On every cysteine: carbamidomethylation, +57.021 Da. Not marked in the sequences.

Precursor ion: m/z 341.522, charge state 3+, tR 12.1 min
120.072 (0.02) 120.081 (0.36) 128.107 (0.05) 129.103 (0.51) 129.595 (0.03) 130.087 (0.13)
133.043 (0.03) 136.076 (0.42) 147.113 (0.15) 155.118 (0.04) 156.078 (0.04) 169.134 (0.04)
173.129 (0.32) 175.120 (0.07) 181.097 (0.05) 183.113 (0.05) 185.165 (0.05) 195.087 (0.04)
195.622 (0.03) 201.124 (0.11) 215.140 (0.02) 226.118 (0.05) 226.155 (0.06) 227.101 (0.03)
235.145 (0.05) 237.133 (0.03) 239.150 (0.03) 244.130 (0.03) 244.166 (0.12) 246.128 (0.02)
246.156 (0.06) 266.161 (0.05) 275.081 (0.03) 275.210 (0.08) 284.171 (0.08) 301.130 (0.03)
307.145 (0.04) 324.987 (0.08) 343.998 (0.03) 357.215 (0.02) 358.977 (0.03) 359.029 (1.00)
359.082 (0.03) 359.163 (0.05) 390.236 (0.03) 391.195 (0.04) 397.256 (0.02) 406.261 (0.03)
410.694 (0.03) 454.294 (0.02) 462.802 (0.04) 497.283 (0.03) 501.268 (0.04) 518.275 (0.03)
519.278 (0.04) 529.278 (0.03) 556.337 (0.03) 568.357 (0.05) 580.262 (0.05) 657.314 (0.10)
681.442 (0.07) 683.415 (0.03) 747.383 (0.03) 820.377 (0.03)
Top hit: FKDLEDKK
Certainty: confident, 99%
Other candidates: nothing close
Modified residues: none
Elemental formula: C46H75N11O15
Calculated mass: 1021.5444 Da
Matched intensity: 28%
Bonds covered: 6 of 7
Protein match: Ubiquitin carboxyl-terminal hydrolase 14 (USP14, P54578)
Position in protein: 374-381
Measured neutral mass: 1021.544 Da
Residues the ladder does not order: F1-K2
Fragment ions: y1-18 = 129.103 | immonium F = 120.081 | y1 = 147.113 | y1-17 = 130.087 | y2 = 275.210 | y4-18 = 501.268 | y4 = 519.278 | b3 = 391.195 | b4-17^2+ = 244.130 | y2-17^2+ = 129.595 | y3^2+ = 195.622 | y3 = 390.236 | y6 = 747.383

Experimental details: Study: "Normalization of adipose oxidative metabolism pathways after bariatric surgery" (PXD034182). Species: Homo sapiens. Conditions of this sample: material: subcutaneous abdominal adipose tissue; clinical group: morbid obesity; time: baseline (at surgery). The enzyme used for digestion was trypsin. Spectra were acquired by HCD fragmentation; the instrument was Q Exactive HF.